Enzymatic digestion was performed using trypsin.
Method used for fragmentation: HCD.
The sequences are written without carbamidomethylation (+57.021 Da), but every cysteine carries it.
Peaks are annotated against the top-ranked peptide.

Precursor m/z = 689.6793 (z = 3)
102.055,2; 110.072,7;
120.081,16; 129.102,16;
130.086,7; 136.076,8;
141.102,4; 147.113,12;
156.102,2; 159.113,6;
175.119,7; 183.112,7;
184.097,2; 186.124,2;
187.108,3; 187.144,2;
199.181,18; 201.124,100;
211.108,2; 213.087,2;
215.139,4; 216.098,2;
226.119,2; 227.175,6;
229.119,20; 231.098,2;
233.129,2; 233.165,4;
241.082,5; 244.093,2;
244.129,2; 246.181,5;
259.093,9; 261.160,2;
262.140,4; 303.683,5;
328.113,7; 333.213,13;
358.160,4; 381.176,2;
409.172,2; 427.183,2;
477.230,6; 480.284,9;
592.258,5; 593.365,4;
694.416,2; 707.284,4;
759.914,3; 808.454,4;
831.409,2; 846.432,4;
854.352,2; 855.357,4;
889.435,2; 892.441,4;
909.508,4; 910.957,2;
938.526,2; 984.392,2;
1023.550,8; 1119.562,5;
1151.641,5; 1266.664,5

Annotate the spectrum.
147.11 is y1 +K | 246.18 is y2 +V | 333.21 is y3 +S | 480.28 is y4 +F | 593.37 is y5 +L | 694.42 is y6 +T | 808.45 is y7 +N | 909.51 is y8 +T | 1023.55 is y9 +N | 1151.64 is y10 +K | 1266.66 is y11 +D | 229.12 is b2 +DL | 358.16 is b3 +E | 129.10 is y1-H2O | 130.09 is y1-NH3 | 846.43 is y15-H2O++ | 910.96 is y16-H2O++ | 211.11 is b2-H2O | 201.12 is a2 | 159.11 is int(SV-CO) | 187.11 is int(SV) | 187.14 is int(TL-CO) | 215.14 is int(TL) | 216.10 is int(NT) | 231.10 is int(EE-CO) | 233.17 is int(LF-CO) | 241.08 is int(EE-H2O) | 244.09 is int(QD) | 244.13 is int(DK) | 259.09 is int(EE) | 261.16 is int(LF) | 102.06 is E immonium | 120.08 is F immonium

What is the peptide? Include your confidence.
DLEESVQDKNTNTLFSVK (99%)

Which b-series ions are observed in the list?
b2 and b3.

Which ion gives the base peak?
m/z 201.124 is assigned as a2, that is, the first 2 residues (DL), charge 1+, minus CO.

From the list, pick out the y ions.
y1, y2, y3, y4, y5, y6, y7, y8, y9, y10 and y11.

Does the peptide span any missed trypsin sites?
The count is 1, after K9.